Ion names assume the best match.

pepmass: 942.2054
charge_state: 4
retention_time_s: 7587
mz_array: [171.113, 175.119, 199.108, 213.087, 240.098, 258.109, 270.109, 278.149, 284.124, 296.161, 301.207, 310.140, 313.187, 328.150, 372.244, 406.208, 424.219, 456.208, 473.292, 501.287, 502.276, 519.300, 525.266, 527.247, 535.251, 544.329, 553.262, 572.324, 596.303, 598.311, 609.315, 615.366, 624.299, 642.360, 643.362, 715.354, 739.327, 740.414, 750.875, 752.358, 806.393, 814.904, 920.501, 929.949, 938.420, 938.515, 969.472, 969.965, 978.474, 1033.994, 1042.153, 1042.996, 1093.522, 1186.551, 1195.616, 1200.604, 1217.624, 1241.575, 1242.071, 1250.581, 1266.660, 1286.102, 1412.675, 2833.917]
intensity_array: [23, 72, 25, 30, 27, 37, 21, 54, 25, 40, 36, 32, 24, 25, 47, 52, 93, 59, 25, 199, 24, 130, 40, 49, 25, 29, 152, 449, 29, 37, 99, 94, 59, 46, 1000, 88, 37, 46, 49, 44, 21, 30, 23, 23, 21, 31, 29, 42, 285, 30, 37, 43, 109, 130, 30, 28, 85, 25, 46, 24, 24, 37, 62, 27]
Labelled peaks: 175.119 y1, 519.300 y4, 1217.624 y11, 609.315 y11^2, 715.354 y13^2, 750.875 y14^2, 814.904 y15^2, 929.949 y17^2, 978.474 y18^2, 1042.996 y19^2, 1093.522 y20^2, 1186.551 y22^2, 1250.581 y23^2, 1286.102 y24^2, 301.207 b1, 372.244 b2, 501.287 b3, 572.324 b4, 643.362 b5, 740.414 b6, 938.515 b8, 1195.616 b10, 1266.660 b11, 502.276 y4-NH3, 1200.604 y11-NH3, 1412.675 y13-NH3, 806.393 y15-NH3^2, 969.472 y18-H2O^2, 969.965 y18-NH3^2, 1033.994 y19-H2O^2, 1241.575 y23-H2O^2, 1242.071 y23-NH3^2, 920.501 b8-H2O, 473.292 a3, 544.329 a4, 615.366 a5, 171.113 PT-CO internal, 199.108 PT internal, 213.087 PD internal, 240.098 QE-H2O internal, 258.109 QE internal, 278.149 PPT-H2O internal, 284.124 APD internal, 296.161 PPT internal, 310.140 TEP-H2O internal, 328.150 TEP internal, 424.219 PPTQ internal, 456.208 PTQE internal, 527.247 PTQEA internal, 553.262 PPTQE internal, 624.299 PPTQEA internal
Peptide call: [+229.1629]-AAEAAPPTQEAQGETEPTEQAPDALEQAADTSRR
Certainty: secure
PTMs: a TMT 6/10/11-plex tag on the N-terminus
Chemical formula: C152[13C]4H250N45[15N]O62
Matched intensity: 91%
Cleavages seen: 20 of 33
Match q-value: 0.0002
Observed mass: 3764.792 Da
Order taken from the database: P7-T8, Q9-E10, G13-E14, T18-E19, P22-D23, A24-D30, T31-R33

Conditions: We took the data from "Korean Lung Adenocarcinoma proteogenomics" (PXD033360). The sample material stems from Homo sapiens. Experimental condition: material: lung tissue; clinical group: never-smoker lung adenocarcinoma without EGFR or ALK alteration; extract: tryptic peptides, high-pH reversed-phase fraction, global proteome; fraction: 19. Enzymatic digestion was performed using trypsin. Tandem mass spectra were obtained on Q Exactive by means of HCD fragmentation.